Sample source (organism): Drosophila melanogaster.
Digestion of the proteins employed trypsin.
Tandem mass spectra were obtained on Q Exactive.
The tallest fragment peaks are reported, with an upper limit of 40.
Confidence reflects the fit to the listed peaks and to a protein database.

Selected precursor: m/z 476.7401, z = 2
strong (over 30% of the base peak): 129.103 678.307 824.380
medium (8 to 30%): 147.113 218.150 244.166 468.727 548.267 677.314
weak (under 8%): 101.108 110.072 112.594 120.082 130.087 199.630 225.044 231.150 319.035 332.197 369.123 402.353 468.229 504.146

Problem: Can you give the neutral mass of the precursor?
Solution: A neutral mass of 951.466 Da follows from (m/z − 1.00728) × 2.

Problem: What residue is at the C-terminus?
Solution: The residue is lysine (K).

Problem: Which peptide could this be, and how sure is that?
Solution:
- KFESENAK [99%]

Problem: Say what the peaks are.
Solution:
  147.113 y1
  218.150 y2
  332.197 y3
  548.267 y5
  677.314 y6
  824.380 y7
  129.103 y1-H2O
  130.087 y1-NH3
  101.108 a1
  468.229 precursor-NH3++
  120.082 immonium F

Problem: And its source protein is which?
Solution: GH02210p (CG12860, Q6NNX6), residues 117 to 124 (other genes whose proteins hold it: 1).

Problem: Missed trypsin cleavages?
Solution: Missed cleavages: 1; C-terminal to K1.